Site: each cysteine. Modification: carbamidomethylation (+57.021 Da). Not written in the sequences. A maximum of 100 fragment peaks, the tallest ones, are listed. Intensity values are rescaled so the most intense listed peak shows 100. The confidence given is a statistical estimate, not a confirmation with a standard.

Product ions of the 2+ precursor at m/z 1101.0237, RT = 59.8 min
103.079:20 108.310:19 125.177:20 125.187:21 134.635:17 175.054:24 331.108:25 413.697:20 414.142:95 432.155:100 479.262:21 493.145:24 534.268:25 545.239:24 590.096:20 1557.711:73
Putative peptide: (+42.01)-CQTIVTWEEEHLVCVQK
Estimated probability: 0.40
Neutral mass: 2200.033 Da
Matched peaks: 175.054 is a1 | 331.108 is b2 | 414.142 is b3-H2O | 432.155 is b3 | 479.262 is internal EHLV | 534.268 is y4 | 545.239 is b4 | 1557.711 is y12

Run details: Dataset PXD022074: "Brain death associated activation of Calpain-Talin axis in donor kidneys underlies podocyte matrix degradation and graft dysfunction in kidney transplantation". The material is from Homo sapiens. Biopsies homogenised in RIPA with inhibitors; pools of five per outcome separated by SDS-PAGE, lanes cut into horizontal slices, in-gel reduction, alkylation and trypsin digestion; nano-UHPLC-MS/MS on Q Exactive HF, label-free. Conditions of this sample: run type: fraction series; material: kidney cortex biopsy, pooled; fraction: gel slice 22. Proteolysis: trypsin. The instrument was Q Exactive HF.